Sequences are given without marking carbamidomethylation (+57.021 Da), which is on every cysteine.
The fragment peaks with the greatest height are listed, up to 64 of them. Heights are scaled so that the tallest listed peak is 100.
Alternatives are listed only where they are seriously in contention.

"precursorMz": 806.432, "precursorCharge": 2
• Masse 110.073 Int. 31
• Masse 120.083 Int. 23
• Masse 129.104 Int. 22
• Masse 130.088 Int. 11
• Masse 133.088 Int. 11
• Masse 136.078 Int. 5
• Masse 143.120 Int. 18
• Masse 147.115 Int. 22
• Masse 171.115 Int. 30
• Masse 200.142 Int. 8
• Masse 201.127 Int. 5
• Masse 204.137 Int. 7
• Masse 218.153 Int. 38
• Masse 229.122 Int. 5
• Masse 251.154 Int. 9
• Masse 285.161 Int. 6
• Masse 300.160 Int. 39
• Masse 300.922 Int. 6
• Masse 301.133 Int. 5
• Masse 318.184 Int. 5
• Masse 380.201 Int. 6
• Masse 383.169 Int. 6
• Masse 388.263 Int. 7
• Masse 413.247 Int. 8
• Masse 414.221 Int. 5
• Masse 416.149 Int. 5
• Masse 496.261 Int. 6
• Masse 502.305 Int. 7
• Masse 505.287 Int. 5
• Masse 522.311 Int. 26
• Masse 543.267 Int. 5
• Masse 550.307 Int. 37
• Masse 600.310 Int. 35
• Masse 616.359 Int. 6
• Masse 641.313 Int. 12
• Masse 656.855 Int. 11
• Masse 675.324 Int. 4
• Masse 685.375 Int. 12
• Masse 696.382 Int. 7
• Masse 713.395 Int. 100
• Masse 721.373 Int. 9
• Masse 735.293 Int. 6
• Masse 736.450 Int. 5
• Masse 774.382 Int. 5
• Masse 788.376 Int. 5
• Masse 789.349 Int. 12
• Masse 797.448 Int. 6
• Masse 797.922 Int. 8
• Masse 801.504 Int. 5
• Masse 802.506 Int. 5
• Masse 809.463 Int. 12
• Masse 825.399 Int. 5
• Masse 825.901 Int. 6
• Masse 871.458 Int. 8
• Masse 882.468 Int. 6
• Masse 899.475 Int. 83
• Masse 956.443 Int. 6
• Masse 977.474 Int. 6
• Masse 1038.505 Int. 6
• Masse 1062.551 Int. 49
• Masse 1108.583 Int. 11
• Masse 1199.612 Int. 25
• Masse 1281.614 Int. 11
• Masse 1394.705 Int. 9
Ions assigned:
y1 +K 147.115
y2 +A 218.153
y4 +GI 388.263
y5 +N 502.305
y9 1062.551
y10 +H 1199.612
y10++ 600.310
y11++ +L 656.855
y12++ +E 721.373
b2 +AV 171.115
b3 +E 300.160
b4 +L 413.247
b5 +H 550.307
b11 1281.614
b11++ 641.313
b12 +I 1394.705
y1-H2O 129.104
y1-NH3 130.088
y2-H2O 200.142
y2-NH3 201.127
y7-NH3 696.382
y8-NH3 882.468
a2 143.120
a5 522.311
parent-NH3++ 797.922
int(VE) 229.122
int(LH) 251.154
int(NGI) 285.161
int(HY) 301.133
int(ELH) 380.201
int(LHY) 414.221
int(PNNGI) 496.261
int(ELHY) 543.267
imm H 110.073
imm Y 136.078
Likeliest peptide: AVELHYWPNNGIAK, probability 0.99
Monoisotopic mass: 1610.8205 Da; Intensity explained: 59%; Neutral mass: 1610.849 Da

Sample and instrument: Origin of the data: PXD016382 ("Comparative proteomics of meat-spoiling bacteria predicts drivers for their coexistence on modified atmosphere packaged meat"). Conditions of this sample: material: bacterial cells; medium: meat simulation medium; time: exponential growth phase. The digesting enzyme was trypsin. Instrument used: Q Exactive HF-X. Fragmentation used: HCD.